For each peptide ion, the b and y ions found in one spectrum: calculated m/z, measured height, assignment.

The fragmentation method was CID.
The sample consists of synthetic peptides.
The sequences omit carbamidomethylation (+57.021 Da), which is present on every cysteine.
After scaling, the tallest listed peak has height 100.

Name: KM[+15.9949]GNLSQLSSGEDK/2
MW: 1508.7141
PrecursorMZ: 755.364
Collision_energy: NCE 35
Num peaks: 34
262.140 23 y2
276.138 3 b2
333.159 2 b3
368.180 1 y7++
391.182 8 y3
432.209 3 y8++
444.734 3 b8++
447.202 3 b4
448.204 20 y4
475.725 7 y9++
488.250 3 b9++
532.267 4 y10++
535.236 45 y5
560.286 39 b5
589.288 6 y11++
617.799 11 y12++
622.268 85 y6
624.798 15 b12++
647.318 19 b6
682.312 20 b13++
691.317 28 y13++
735.352 48 y7
775.377 17 b7
863.411 30 y8
888.461 39 b8
950.443 100 y9
975.493 28 b9
1062.525 19 b10
1063.527 12 y10
1119.546 8 b11
1234.591 2 y12
1248.589 26 b12
1363.616 23 b13
1381.626 5 y13

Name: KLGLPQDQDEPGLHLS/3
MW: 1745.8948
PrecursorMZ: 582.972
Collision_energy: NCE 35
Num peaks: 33
219.134 1 y2
242.186 2 b2
312.179 37 y6++
319.205 1 b6++
356.193 7 y3
376.719 5 b7++
412.292 69 b4
434.214 2 y8++
440.748 6 b8++
469.277 10 y4
498.261 23 b9++
509.345 5 b5
526.298 9 y5
555.757 5 y10++
562.783 29 b10++
611.309 4 b11++
619.786 2 y11++
623.351 100 y6
637.403 8 b6
639.820 2 b12++
668.312 60 y12++
696.362 9 b13++
724.854 2 y13++
752.430 21 b7
753.365 15 y14++
764.891 10 b14++
809.907 3 y15++
821.433 11 b15++
867.421 18 y8
880.489 4 b8
995.479 5 y9
1110.506 2 y10
1124.558 13 b10

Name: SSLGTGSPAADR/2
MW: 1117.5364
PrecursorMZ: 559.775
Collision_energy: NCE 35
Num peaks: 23
175.071 5 b2
288.155 5 b3
290.146 5 y2
308.656 2 y6++
345.177 7 b4
361.183 9 y3
387.691 1 y8++
416.201 4 y9++
432.220 3 y4
446.225 18 b5
472.743 87 y10++
503.246 15 b6
516.259 8 y11++
529.273 77 y5
590.278 12 b7
616.305 29 y6
673.326 100 y7
687.331 1 b8
758.368 4 b9
774.374 37 y8
829.405 5 b10
831.396 76 y9
944.432 6 b11

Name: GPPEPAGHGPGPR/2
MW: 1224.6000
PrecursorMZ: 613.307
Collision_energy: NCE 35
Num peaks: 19
252.134 5 b3
381.177 20 b4
423.222 15 y9++
426.246 8 y4
478.230 2 b5
483.267 19 y5
536.270 27 y11++
549.267 4 b6
584.797 16 y12++
606.288 4 b7
620.326 5 y6
677.348 9 y7
743.347 12 b8
748.385 4 y8
800.369 7 b9
845.438 100 y9
954.443 1 b11
974.480 15 y10
1071.533 49 y11

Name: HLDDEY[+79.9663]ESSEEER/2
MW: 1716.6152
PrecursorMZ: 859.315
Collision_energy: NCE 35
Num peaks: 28
251.150 12 b2
304.162 18 y2
366.177 11 b3
433.204 5 y3
481.204 20 b4
562.247 7 y4
578.695 1 b9++
610.247 12 b5
619.216 1 y9++
643.216 4 b10++
649.279 15 y5
676.730 4 y10++
736.311 28 y6
772.259 11 b12++
790.785 5 y12++
853.276 3 b6
865.353 6 y7
982.319 22 b7
1069.351 5 b8
1108.383 40 y8
1156.383 6 b9
1237.426 23 y9
1285.426 8 b10
1352.453 39 y10
1414.468 20 b11
1467.479 100 y11
1543.511 10 b12
1580.564 20 y12

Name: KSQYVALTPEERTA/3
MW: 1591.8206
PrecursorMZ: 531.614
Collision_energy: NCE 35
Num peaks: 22
339.184 2 b6++
344.193 1 b3
347.204 1 y3
351.674 100 y6++
395.727 7 b7++
402.198 11 y7++
446.250 61 b8++
458.740 3 y8++
476.246 6 y4
494.259 5 y9++
494.777 4 b9++
507.256 1 b4
559.298 2 b10++
605.289 5 y5
606.325 4 b5
677.362 7 b6
702.342 56 y6
732.870 2 y13++
752.394 2 b13++
790.446 13 b7
803.389 4 y7
891.493 26 b8

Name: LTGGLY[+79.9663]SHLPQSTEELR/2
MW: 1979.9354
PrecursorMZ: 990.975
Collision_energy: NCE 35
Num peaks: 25
288.203 1 y2
417.246 2 y3
546.288 2 y4
647.336 2 y5
685.296 2 b6
734.368 5 y6
770.346 4 y12++
772.328 1 b7
826.888 2 y13++
855.398 5 y14++
862.427 2 y7
883.909 14 y15++
909.387 12 b8
934.433 5 y16++
959.479 100 y8
1022.471 50 b9
1072.563 15 y9
1209.622 6 y10
1247.582 4 b11
1296.654 10 y11
1539.684 2 y12
1564.704 2 b14
1693.747 3 b15
1709.789 1 y14
1806.831 3 b16

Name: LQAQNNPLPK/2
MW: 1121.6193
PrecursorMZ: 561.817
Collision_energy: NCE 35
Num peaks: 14
242.150 26 b2
244.166 23 y2
313.187 7 b3
357.250 2 y3
441.246 6 b4
454.302 16 y4
505.275 8 y9++
568.345 4 y5
669.331 5 b6
682.388 16 y6
810.447 17 y7
879.468 20 b8
881.484 100 y8
976.521 1 b9

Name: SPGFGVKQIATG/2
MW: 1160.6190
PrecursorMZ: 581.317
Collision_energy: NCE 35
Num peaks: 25
177.087 15 y2
185.092 4 b2
242.114 9 b3
248.124 9 y3
337.187 7 b7++
361.208 20 y4
387.229 4 y8++
389.182 20 b4
446.203 13 b5
457.758 15 b9++
460.764 4 y9++
489.267 15 y5
493.277 54 b10++
537.801 30 y11++
543.801 83 b11++
545.272 93 b6
617.362 26 y6
673.367 20 b7
716.430 20 y7
773.452 57 y8
801.425 13 b8
914.509 50 b9
920.520 4 y9
977.541 11 y10
985.547 100 b10

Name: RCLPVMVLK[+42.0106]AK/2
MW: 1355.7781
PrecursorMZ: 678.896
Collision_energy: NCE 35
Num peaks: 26
218.150 14 y2
300.708 1 y5++
317.139 5 b2
379.196 5 b6++
388.255 40 y3
428.730 11 b7++
430.223 12 b3
464.288 3 y8++
485.272 3 b8++
501.340 50 y4
520.830 7 y9++
527.276 3 b4
570.325 15 b9++
600.408 18 y5
605.844 7 b10++
626.344 31 b5
731.448 19 y6
757.385 54 b6
830.517 3 y7
856.453 99 b7
927.570 26 y8
969.537 100 b8
1040.654 8 y9
1139.643 89 b9
1200.684 14 y10
1210.680 73 b10